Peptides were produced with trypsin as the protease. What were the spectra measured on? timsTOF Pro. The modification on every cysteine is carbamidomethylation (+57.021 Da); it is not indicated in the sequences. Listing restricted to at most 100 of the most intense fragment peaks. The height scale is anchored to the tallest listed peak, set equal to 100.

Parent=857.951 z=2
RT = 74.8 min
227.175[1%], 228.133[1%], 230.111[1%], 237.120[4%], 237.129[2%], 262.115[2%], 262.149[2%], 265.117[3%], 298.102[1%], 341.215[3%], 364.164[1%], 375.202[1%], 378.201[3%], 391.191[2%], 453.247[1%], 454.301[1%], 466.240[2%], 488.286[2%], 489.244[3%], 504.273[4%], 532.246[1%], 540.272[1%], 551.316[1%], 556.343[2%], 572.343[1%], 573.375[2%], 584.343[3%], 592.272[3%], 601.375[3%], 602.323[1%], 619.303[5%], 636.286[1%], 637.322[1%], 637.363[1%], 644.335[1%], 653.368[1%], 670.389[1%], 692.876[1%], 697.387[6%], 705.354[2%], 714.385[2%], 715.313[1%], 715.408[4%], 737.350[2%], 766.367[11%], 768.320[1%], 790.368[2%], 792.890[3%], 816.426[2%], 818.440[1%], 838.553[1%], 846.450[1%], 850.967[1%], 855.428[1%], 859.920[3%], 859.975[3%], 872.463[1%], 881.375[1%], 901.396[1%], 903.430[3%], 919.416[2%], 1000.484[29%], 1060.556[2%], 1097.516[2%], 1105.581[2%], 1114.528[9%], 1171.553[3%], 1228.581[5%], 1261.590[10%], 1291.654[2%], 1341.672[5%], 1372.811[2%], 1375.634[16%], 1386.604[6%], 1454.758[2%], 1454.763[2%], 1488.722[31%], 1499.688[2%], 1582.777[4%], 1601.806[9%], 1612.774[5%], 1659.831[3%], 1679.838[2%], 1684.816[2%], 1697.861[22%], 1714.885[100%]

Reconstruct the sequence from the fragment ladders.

The precursor, m/z 857.951 with charge state 2+, has neutral mass 1713.887 Da.

y ions: C-terminus first, starting mass water plus a proton (19.018):
y2 262.149: +243.131 = a gap that fits D + K, or R + S (order open)
y3 391.191: +129.042 = E
y4 504.273: +113.082 = L/I
y5 619.303: +115.030 = D
y6 766.367: +147.064 = F
y7 903.430: +137.063 = H
y8 1000.484: +97.054 = P
y9 1114.528: +114.044 = N
y10 1261.590: +147.062 = F
y11 1375.634: +114.044 = N
y12 1488.722: +113.088 = L/I
y13 1601.806: +113.084 = L/I
MH+ exceeds the last y ion by 113.09, corresponding to L/I

b series, N-terminal residue first, counted from a proton (1.007):
b2 227.175: +226.168 = maybe L/I + L/I
b4 454.301: +227.126 = a gap that fits A + R, or L/I + N, or Q + V (order open)
b5 601.375: +147.074 = F
b6 715.408: +114.033 = N

Putting the steps together: LLLNFNPHFDLE<gap 243.131>. This is not a full sequence. L = Leu or Ile.

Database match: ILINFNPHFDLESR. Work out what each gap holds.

The gap of 243.131 is SR, calculated 243.133.
Total: 1713.884 Da calculated, 1713.887 Da from the precursor.

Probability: 99%
Peak annotations: 1714.885 precursor; 1488.722 y12; 1000.484 y8; 1375.634 y11; 766.367 y6; 1261.590 y10; 1601.806 y13; 1114.528 y9; 619.303 y5; 715.408 b6; 504.273 y4; 903.430 y7; 792.890 y13-NH3++; 601.375 b5; 489.244 INFN internal; 341.215 LIN internal; 584.343 b5-NH3; 488.286 LINF internal; 573.375 a5; 391.191 y3; 1097.516 y9-NH3; 262.149 y2; 375.202 INF internal; 227.175 b2; 454.301 b4